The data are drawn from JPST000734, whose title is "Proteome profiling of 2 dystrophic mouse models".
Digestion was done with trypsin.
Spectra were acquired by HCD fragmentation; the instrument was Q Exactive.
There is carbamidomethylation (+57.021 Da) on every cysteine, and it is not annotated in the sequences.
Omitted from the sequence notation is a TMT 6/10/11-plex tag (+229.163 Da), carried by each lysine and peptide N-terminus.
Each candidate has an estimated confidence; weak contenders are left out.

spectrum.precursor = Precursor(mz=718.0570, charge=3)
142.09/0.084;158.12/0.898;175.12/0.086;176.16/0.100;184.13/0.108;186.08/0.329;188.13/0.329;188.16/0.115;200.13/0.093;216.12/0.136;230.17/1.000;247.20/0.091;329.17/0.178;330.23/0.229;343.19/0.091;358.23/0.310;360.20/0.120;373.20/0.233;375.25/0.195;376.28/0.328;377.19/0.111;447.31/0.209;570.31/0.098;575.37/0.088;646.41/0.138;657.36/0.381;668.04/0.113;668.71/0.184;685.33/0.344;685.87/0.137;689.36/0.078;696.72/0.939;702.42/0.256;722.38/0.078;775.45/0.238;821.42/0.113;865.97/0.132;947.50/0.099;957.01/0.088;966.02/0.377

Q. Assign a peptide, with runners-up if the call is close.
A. QM[Oxidation]EDVKGDEAQAK (0.99)

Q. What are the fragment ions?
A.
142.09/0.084 [?];158.12/0.898 [?];175.12/0.086 [?];176.16/0.100 [?];184.13/0.108 [?];186.08/0.329 [?];188.13/0.329 [?];188.16/0.115 [?];200.13/0.093 [?];216.12/0.136 [?];230.17/1.000 [tag ion];247.20/0.091 [?];329.17/0.178 [?];330.23/0.229 [a1];343.19/0.091 [?];358.23/0.310 [b1];360.20/0.120 [?];373.20/0.233 [?];375.25/0.195 [?];376.28/0.328 [y1];377.19/0.111 [?];447.31/0.209 [y2];570.31/0.098 [b3-CH4SO];575.37/0.088 [y3];646.41/0.138 [y4];657.36/0.381 [?];668.04/0.113 [?];668.71/0.184 [?];685.33/0.344 [b4-CH4SO];685.87/0.137 [?];689.36/0.078 [b8^2];696.72/0.939 [prec-CH4SO^3];702.42/0.256 [y9^2];722.38/0.078 [?];775.45/0.238 [y5];821.42/0.113 [?];865.97/0.132 [?];947.50/0.099 [y7];957.01/0.088 [?];966.02/0.377 [?]

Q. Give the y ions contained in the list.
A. y1, y2, y3, y4, y5, y7 and y9.

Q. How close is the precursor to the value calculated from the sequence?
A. The m/z should be 718.0556 in theory, so the error is +1.9 ppm.

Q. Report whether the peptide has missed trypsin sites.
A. Count: 1. Location: after K6.